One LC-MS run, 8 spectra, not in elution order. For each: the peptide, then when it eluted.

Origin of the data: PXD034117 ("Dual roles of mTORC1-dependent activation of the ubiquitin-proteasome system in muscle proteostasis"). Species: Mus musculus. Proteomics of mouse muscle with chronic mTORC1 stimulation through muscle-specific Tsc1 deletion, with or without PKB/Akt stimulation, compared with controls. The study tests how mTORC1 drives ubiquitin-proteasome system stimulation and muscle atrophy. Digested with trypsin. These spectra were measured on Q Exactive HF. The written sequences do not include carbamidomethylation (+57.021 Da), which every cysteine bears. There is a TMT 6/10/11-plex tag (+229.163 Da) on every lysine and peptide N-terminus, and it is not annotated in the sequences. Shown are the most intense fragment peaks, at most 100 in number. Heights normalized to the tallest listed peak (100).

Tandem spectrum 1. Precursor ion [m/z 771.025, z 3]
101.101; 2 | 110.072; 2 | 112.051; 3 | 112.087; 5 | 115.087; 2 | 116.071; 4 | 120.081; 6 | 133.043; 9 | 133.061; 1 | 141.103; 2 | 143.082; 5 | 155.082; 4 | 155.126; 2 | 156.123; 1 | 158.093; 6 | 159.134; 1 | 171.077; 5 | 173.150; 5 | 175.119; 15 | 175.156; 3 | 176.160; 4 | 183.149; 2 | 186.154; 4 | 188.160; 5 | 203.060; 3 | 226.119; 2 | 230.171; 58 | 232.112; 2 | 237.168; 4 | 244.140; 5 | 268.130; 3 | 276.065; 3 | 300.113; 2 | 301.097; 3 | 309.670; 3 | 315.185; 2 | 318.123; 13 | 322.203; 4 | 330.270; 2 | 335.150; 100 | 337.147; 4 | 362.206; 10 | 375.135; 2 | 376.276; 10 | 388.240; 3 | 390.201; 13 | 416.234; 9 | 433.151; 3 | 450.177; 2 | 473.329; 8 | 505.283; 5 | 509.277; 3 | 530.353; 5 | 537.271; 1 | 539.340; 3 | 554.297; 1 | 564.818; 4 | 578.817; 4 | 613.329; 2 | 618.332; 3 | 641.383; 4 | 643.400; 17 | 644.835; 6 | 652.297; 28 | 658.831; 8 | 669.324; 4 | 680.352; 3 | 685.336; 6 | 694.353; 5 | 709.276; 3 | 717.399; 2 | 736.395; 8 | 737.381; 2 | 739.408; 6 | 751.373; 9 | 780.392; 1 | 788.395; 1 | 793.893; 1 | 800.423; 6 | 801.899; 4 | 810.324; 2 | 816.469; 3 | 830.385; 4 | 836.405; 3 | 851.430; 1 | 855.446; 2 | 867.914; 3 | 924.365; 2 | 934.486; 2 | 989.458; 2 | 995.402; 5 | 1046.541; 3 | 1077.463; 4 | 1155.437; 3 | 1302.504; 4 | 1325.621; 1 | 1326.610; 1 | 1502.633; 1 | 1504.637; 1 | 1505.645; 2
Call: CFDKFCANTCVDCR - 99%
Peak assignments: y1 (175.119) | y2 (335.150) | y3 (450.177) | y5 (709.276) | y6 (810.324) | y7 (924.365) | y8 (995.402) | y9 (1155.437) | y10 (1302.504) | y11++ (830.385) | b1 (390.201) | b2 (537.271) | b3 (652.297) | b4++ (505.283) | b5++ (578.817) | b6++ (658.831) | b7++ (694.353) | b8++ (751.373) | b9++ (801.899) | y1-NH3 (158.093) | y2-NH3 (318.123) | y3-NH3 (433.151) | a1 (362.206) | a2 (509.277) | internal DC (276.065) | internal CVD (375.135) | internal DKFC (780.392) | Imm-R-NH3 (112.087) | Imm-F (120.081) | Imm-C(cam) (133.043) | intact tag (230.171)
Recorded at 43.0 min

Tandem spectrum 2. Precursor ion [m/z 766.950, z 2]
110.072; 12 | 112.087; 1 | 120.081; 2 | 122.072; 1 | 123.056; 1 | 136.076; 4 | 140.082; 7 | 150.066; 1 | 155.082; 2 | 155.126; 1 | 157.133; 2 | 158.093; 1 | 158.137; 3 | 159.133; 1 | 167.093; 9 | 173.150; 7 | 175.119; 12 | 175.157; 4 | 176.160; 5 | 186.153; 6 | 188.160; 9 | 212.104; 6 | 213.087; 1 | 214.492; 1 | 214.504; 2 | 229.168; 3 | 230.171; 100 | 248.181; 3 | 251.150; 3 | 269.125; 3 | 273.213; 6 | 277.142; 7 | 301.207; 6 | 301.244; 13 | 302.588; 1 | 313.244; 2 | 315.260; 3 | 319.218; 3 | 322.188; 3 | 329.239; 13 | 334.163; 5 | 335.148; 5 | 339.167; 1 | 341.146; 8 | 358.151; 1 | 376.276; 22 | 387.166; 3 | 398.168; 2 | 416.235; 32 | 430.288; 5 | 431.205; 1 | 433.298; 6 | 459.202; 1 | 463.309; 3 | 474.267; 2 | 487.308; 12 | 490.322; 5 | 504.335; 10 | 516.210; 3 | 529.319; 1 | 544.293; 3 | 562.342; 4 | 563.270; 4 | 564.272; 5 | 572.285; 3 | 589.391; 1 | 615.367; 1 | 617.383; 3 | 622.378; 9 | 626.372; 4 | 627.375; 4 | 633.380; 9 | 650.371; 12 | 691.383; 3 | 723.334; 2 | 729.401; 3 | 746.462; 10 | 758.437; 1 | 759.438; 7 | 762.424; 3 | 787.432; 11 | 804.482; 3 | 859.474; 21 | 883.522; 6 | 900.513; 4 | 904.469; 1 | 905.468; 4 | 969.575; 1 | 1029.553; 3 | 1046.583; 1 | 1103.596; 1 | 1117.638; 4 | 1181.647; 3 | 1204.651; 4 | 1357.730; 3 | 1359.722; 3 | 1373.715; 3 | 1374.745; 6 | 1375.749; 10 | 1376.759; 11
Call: VTGYHLEQK - 99%
Peak assignments: y1 (376.276) | y2 (504.335) | y3 (633.380) | y4 (746.462) | y5 (883.522) | y6 (1046.583) | y7 (1103.596) | y8 (1204.651) | b1 (329.239) | b2 (430.288) | b3 (487.308) | b4 (650.371) | b5 (787.432) | b6 (900.513) | b7 (1029.553) | y3-H2O (615.367) | a1 (301.244) | a4 (622.378) | a5 (759.438) | parent-NH3++ (758.437) | internal GYH (358.151) | internal TGYH (459.202) | Imm-H (110.072) | Imm-Y (136.076) | intact tag (230.171)
Recorded at 33.4 min

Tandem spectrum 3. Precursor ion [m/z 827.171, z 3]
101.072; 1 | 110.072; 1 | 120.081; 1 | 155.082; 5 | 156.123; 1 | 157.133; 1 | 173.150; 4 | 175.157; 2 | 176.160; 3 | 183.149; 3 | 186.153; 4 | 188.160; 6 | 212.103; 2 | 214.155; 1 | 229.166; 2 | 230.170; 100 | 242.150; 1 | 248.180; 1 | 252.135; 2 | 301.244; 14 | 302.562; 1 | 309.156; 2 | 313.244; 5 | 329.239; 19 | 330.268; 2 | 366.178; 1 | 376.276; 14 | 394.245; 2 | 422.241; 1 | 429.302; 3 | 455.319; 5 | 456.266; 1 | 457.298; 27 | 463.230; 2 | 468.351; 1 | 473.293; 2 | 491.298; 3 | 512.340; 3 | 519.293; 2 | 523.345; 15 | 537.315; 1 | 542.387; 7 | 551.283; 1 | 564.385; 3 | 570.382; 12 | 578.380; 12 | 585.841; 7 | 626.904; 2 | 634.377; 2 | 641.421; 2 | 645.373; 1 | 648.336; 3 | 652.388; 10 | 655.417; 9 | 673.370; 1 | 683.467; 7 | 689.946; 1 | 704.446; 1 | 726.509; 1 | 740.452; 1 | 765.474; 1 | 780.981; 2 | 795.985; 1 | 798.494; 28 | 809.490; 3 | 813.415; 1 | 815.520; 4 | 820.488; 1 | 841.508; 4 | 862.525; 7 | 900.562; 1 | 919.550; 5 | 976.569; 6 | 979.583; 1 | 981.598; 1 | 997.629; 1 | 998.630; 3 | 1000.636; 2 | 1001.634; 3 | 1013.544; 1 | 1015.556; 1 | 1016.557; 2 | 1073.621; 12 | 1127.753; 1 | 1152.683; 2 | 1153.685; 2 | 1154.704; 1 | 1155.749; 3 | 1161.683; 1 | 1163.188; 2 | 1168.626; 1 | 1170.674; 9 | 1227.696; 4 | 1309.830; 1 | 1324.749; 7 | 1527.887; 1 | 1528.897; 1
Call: VQILDKPGPPGGPIEFK - 99%
Peak assignments: y1 (376.276) | y2 (523.345) | y3 (652.388) | y4 (765.474) | y5 (862.525) | y6 (919.550) | y7 (976.569) | y8 (1073.621) | y8++ (537.315) | y9 (1170.674) | y9++ (585.841) | y10 (1227.696) | y11 (1324.749) | y12++ (841.508) | b1 (329.239) | b2 (457.298) | b3 (570.382) | b4 (683.467) | b5 (798.494) | b6 (1155.749) | b6++ (578.380) | b7++ (626.904) | b8 (1309.830) | b8++ (655.417) | b11++ (780.981) | b12++ (809.490) | y3-H2O (634.377) | a1 (301.244) | a2 (429.302) | a3 (542.387) | a6 (1127.753) | internal PG (155.082) | internal PGG (212.103) | internal QI-CO (214.155) | internal QI (242.150) | internal PGP (252.135) | internal GPPG (309.156) | internal PGGPI (422.241) | internal KP (455.319) | internal PGPPGG (463.230) | internal DK (473.293) | internal KPG (512.340) | internal PPGGPI (519.293) | internal PGGPIE (551.283) | Imm-Q (101.072) | Imm-F (120.081) | intact tag (230.170)
Recorded at 68.1 min

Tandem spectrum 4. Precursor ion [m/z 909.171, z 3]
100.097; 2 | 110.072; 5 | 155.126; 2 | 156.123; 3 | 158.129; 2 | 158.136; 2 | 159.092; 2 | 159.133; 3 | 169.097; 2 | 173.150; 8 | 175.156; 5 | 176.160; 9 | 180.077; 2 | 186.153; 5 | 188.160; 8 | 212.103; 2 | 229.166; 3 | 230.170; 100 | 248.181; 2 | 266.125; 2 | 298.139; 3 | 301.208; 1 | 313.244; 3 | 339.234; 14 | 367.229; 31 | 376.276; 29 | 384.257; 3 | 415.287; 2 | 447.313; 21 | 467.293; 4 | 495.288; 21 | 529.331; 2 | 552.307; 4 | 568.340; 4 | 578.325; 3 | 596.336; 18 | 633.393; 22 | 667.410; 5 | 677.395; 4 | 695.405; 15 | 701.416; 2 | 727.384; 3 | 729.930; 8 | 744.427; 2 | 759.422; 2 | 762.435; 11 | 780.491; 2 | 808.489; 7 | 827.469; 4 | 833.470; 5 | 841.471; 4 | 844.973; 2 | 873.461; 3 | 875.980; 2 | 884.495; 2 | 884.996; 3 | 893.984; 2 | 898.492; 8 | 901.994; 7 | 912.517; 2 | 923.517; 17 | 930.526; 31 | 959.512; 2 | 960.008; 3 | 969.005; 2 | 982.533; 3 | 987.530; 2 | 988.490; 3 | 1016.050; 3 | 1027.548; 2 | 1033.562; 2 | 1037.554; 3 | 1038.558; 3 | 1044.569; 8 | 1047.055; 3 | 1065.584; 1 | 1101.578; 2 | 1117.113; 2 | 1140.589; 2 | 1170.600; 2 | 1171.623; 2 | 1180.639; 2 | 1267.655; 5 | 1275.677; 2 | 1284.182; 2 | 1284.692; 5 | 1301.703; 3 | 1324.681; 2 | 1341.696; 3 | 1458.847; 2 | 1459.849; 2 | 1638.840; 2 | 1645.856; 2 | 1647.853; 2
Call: HQTVLDNTEGKNPAEWAK - 99%
Peak assignments: y1 (376.276) | y2 (447.313) | y3 (633.393) | y4 (762.435) | y5 (833.470) | y6 (930.526) | y7 (1044.569) | y8++ (701.416) | y9 (1458.847) | y9++ (729.930) | y11++ (844.973) | y12++ (901.994) | y13++ (959.512) | y14++ (1016.050) | y15++ (1065.584) | b1 (367.229) | b2 (495.288) | b3 (596.336) | b4 (695.405) | b5 (808.489) | b6 (923.517) | b7 (1037.554) | b9 (1267.655) | b10 (1324.681) | b11++ (841.471) | b12++ (898.492) | b14++ (982.533) | b15++ (1047.055) | y4-H2O (744.427) | y6-H2O (912.517) | y7-NH3 (1027.548) | y17-NH3++ (1171.623) | b3-H2O (578.325) | b4-H2O (677.395) | a1 (339.234) | a2 (467.293) | a3 (568.340) | a4 (667.410) | a5 (780.491) | internal PA (169.097) | internal NP (212.103) | internal PAE (298.139) | internal GK (415.287) | internal GKN (529.331) | Imm-H (110.072) | Imm-W (159.092) | intact tag (230.170) | y13++ 13C (960.008) | b7 13C (1038.558) | y9 13C (1459.849)
Recorded at 49.6 min

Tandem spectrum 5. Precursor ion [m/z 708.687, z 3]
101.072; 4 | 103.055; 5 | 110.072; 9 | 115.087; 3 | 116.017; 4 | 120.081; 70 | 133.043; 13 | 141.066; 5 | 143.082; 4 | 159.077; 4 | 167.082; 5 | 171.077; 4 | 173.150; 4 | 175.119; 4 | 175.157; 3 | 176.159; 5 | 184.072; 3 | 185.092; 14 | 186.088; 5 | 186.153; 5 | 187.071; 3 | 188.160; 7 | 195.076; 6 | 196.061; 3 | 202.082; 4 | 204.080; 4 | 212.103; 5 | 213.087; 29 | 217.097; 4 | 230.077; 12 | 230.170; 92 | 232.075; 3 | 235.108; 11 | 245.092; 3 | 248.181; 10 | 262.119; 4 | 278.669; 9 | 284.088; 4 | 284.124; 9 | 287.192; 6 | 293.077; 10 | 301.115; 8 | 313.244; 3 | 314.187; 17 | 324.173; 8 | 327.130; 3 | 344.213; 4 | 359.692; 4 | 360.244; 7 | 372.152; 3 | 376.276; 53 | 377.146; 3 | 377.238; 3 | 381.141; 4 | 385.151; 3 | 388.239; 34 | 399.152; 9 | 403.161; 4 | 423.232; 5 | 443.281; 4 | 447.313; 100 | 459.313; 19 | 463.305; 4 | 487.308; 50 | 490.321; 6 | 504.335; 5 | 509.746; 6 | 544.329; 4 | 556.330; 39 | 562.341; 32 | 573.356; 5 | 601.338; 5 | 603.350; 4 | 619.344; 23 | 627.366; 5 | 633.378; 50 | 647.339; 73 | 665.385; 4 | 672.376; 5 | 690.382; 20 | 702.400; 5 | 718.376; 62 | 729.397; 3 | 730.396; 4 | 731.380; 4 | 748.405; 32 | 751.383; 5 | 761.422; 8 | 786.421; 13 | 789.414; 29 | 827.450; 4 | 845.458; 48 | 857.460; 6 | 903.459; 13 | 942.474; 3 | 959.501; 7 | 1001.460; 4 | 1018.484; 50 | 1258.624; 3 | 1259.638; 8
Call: GTVCAANDFNPDADAK - 99%
Peak assignments: y1 (376.276) | y2 (447.313) | y3 (562.341) | y4 (633.378) | y5 (748.405) | y6 (845.458) | y6++ (423.232) | y7 (959.501) | b1 (287.192) | b2 (388.239) | b3 (487.308) | b4 (647.339) | b5 (718.376) | b6 (789.414) | b7 (903.459) | b8 (1018.484) | y3-H2O (544.329) | y5-H2O (730.396) | y5-NH3 (731.380) | y6-H2O (827.450) | y7-NH3 (942.474) | b8-NH3 (1001.460) | a2 (360.244) | a3 (459.313) | a4 (619.344) | a5 (690.382) | a6 (761.422) | internal AA-CO (115.087) | internal AA (143.082) | internal DA-CO (159.077) | internal PD-CO (185.092) | internal AN (186.088) | internal DA (187.071) | internal ND-CO (202.082) | internal CA-CO (204.080) | internal NP (212.103) | internal PD (213.087) | internal ND (230.077) | internal CA (232.075) | internal FN (262.119) | internal PDA (284.124) | internal AND (301.115) | internal NPD (327.130) | internal AAND (372.152) | internal NDF (377.146) | internal PDAD (399.152) | Imm-F (120.081) | Imm-C(cam) (133.043) | intact tag (230.170)
Further peaks fit a co-eluting peptide: LEEAGGATSAQIEM[Oxidation]NK, 3+, precursor 708.37. Ions: y2 (490.321) | b3 (601.338) | b4 (672.376) | b5 (729.397) | b6 (786.421) | b7 (857.460)
Recorded at 45.0 min

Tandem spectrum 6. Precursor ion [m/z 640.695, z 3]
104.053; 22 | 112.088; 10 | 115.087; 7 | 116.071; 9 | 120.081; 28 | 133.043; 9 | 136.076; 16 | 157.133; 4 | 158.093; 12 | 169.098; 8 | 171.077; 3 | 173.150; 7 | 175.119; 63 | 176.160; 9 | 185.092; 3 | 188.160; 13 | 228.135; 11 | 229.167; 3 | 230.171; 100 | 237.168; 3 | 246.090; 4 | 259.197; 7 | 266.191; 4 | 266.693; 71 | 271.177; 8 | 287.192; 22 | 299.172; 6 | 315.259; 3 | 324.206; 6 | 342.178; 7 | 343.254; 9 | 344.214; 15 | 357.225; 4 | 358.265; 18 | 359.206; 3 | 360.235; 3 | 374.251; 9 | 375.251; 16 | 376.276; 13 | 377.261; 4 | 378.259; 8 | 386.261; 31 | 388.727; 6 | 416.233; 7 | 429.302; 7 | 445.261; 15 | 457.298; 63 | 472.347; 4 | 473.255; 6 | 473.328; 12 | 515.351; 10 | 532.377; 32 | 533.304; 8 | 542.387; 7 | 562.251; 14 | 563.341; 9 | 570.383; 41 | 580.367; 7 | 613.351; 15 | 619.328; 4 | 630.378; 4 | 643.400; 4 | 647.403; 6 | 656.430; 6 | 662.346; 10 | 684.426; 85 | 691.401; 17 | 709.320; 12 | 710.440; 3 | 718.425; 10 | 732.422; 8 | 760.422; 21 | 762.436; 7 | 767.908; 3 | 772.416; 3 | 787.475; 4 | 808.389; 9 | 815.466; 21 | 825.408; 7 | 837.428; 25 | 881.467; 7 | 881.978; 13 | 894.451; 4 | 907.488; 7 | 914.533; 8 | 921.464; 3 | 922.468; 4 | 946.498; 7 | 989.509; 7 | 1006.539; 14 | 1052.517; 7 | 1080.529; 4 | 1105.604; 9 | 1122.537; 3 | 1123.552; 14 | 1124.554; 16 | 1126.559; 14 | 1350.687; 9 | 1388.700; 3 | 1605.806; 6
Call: GVAINMVTEEDKR - 99%
Peak assignments: y1 (175.119) | y2 (532.377) | y2++ (266.693) | y3 (647.403) | y3++ (324.206) | y4++ (388.727) | y6 (1006.539) | y7 (1105.604) | y9 (1350.687) | y11++ (767.908) | b1 (287.192) | b2 (386.261) | b3 (457.298) | b4 (570.383) | b5 (684.426) | b6 (815.466) | b7 (914.533) | b11 (1388.700) | y1-NH3 (158.093) | y2-NH3 (515.351) | y3-NH3 (630.378) | y6-NH3 (989.509) | a1 (259.197) | a2 (358.265) | a3 (429.302) | a4 (542.387) | a5 (656.430) | a6 (787.475) | internal IN (228.135) | internal NM (246.090) | internal AIN (299.172) | Imm-M (104.053) | Imm-R-NH3 (112.088) | intact tag (230.171)
Recorded at 48.7 min

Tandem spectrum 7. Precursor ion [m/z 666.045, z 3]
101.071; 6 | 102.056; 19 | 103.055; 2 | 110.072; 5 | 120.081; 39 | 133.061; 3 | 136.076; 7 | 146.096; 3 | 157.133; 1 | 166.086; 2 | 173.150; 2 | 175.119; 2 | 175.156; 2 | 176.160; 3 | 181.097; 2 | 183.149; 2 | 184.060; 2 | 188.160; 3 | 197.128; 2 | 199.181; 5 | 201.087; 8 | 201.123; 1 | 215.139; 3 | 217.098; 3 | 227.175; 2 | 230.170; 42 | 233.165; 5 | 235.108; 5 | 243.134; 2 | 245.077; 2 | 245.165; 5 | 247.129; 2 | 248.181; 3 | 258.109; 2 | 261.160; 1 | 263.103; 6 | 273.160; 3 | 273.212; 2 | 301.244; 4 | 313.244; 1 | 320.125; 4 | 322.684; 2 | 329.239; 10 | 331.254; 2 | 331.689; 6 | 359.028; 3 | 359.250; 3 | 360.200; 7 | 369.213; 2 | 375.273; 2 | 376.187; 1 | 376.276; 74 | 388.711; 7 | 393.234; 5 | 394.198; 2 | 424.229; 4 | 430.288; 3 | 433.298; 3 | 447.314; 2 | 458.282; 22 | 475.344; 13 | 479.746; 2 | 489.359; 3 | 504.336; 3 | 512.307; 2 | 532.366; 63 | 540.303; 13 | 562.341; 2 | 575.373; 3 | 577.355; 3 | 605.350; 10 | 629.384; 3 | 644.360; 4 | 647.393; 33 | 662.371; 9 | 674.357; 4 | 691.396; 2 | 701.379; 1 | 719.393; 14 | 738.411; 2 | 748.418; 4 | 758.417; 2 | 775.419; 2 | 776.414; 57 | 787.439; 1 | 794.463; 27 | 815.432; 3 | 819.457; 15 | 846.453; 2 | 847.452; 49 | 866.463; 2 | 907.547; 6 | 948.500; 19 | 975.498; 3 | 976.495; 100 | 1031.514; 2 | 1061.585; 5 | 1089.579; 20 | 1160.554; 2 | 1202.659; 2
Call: VEFGGGAELLFDGVK - 99%
Peak assignments: y1 (376.276) | y2 (475.344) | y3 (532.366) | y4 (647.393) | y5 (794.463) | y6 (907.547) | b1 (329.239) | b2 (458.282) | b3 (605.350) | b4 (662.371) | b5 (719.393) | b6 (776.414) | b7 (847.452) | b8 (976.495) | b9 (1089.579) | b10 (1202.659) | y1-NH3 (359.250) | y4-H2O (629.384) | b4-H2O (644.360) | b5-H2O (701.379) | a1 (301.244) | a2 (430.288) | a3 (577.355) | a5 (691.396) | a6 (748.418) | a7 (819.457) | a8 (948.500) | a9 (1061.585) | internal LL-CO (199.181) | internal AE (201.087) | internal EL-CO (215.139) | internal LL (227.175) | internal LF-CO (233.165) | internal FD-CO (235.108) | internal EL (243.134) | internal GAE (258.109) | internal LF (261.160) | internal FD (263.103) | internal FDG (320.125) | internal LFD (376.187) | Imm-E (102.056) | Imm-F (120.081) | intact tag (230.170)
Recorded at 87.8 min

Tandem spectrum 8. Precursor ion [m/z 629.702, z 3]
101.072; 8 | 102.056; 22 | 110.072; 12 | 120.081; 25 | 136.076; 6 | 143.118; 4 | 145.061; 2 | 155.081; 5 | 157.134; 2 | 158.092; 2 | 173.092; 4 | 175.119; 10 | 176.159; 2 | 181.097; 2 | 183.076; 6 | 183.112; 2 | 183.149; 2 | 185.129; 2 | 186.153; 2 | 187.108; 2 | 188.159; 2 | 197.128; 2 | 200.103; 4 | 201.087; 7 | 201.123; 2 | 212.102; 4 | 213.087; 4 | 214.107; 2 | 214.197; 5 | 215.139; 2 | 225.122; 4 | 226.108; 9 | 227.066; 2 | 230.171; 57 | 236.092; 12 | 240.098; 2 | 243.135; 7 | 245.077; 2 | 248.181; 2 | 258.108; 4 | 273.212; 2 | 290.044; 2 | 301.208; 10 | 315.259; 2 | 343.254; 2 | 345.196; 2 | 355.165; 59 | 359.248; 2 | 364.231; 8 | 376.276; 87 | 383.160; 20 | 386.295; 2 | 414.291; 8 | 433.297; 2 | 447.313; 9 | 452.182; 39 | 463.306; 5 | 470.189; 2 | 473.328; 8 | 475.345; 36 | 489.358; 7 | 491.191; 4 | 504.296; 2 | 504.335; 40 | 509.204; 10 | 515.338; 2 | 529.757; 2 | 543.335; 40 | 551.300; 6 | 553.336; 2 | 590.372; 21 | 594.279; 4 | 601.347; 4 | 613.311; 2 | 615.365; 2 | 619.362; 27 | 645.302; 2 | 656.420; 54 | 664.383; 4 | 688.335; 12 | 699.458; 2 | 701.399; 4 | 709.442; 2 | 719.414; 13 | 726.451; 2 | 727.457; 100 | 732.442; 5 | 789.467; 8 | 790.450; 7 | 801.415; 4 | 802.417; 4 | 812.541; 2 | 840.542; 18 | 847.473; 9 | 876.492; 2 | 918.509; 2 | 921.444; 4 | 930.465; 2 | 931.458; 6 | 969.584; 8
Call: ALELAIEAGAEDVK - 99%
Peak assignments: y1 (376.276) | y2 (475.345) | y3 (590.372) | y4 (719.414) | y5 (790.450) | y6 (847.473) | y7 (918.509) | b1 (301.208) | b2 (414.291) | b3 (543.335) | b4 (656.420) | b5 (727.457) | b6 (840.542) | b7 (969.584) | y1-NH3 (359.248) | y4-H2O (701.399) | b5-H2O (709.442) | a1 (273.212) | a2 (386.295) | a3 (515.338) | a5 (699.458) | a6 (812.541) | internal LA-CO (157.134) | internal EA-CO (173.092) | internal EA-H2O (183.076) | internal LA (185.129) | internal AGA (200.103) | internal EA (201.087) | internal LE-CO (215.139) | internal LE-H2O (225.122) | internal ED-H2O (227.066) | internal EAG-H2O (240.098) | internal LE (243.135) | internal ED (245.077) | internal EAG (258.108) | Imm-E (102.056) | intact tag (230.171)
Recorded at 80.2 min